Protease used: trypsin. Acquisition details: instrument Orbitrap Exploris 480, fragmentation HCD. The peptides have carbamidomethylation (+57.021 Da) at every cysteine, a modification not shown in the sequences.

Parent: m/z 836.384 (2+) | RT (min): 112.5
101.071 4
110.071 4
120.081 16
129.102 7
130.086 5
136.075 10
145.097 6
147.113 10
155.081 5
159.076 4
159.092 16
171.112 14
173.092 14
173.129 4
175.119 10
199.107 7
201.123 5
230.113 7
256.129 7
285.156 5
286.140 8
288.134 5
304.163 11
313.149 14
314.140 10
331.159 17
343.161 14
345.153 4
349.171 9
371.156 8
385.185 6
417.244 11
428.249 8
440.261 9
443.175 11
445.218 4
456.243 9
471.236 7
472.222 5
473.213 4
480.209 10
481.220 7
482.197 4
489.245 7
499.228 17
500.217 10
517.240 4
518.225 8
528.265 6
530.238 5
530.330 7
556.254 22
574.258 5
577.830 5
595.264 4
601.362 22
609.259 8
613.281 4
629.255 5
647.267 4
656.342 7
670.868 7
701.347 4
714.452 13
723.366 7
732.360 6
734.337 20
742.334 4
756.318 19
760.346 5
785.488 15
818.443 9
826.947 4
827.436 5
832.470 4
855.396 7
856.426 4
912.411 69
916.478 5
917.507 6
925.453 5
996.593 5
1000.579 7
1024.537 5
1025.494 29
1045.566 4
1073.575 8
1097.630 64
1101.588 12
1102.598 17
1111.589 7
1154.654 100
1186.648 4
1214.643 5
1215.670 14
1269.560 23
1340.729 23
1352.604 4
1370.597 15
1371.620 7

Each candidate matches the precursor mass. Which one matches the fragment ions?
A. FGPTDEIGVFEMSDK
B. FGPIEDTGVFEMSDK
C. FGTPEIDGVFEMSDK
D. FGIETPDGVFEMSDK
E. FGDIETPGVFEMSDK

The answer is A.

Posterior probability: 99%
Fragment matches: imm F at 120.08, y(1)-H2O at 129.10, y(1)-NH3 at 130.09, y(1) at 147.11, int(GPT) at 256.13, int(GVF) at 304.16, y(3)-H2O at 331.16, y(3) at 349.17, int(GPTD) at 371.16, b(4)-H2O at 385.19, int(PTDE) at 443.18, y(4) at 480.21, b(5)-H2O at 500.22, b(5) at 518.23, y(5) at 609.26, int(PTDEIG) at 613.28, b(6)-H2O at 629.26, b(6) at 647.27, y(13)²⁺ at 734.34, b(7)-H2O at 742.33, y(6) at 756.32, b(7) at 760.35, y(7) at 855.40, y(8) at 912.41, y(9) at 1025.49, y(11) at 1269.56, y(12)-H2O at 1352.60, y(12) at 1370.60